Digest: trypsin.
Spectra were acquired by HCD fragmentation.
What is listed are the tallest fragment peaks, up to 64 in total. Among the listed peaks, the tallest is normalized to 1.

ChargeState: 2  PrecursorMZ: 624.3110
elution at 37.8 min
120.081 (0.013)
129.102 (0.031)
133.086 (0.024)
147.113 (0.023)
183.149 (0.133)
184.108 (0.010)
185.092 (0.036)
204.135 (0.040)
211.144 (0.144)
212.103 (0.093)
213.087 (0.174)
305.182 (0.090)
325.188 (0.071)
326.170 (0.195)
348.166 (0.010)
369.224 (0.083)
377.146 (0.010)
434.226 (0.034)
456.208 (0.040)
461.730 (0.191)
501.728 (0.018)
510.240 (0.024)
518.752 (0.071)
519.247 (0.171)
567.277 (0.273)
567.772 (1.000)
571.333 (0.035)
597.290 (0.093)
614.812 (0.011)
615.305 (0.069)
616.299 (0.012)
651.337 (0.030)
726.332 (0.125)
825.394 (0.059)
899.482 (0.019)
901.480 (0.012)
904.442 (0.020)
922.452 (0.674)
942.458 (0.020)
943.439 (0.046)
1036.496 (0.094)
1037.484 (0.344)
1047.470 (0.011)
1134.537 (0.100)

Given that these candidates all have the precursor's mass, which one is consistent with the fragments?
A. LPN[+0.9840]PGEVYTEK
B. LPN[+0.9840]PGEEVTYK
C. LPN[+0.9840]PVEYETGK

Choose C, LPN[+0.9840]PVEYETGK. Matched fragment ions of the b and y series: 10 for A, 10 for B and 17 for C.

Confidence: 0.99
Annotation: y_1-H2O (129.102), y_1 (147.113), a_2 (183.149), PN[+0.9840]-CO internal (185.092), y_2 (204.135), b_2 (211.144), PN[+0.9840] internal (213.087), y_3 (305.182), b_3 (326.170), y_4 (434.226), y_8++ (461.730), y_9-H2O++ (510.240), y_9++ (519.247), y_10++ (567.772), y_5 (597.290), precursor-H2O++ (615.305), b_6 (651.337), y_6 (726.332), y_7 (825.394), y_8-H2O (904.442), y_8 (922.452), b_8 (943.439), y_9 (1037.484), y_10 (1134.537)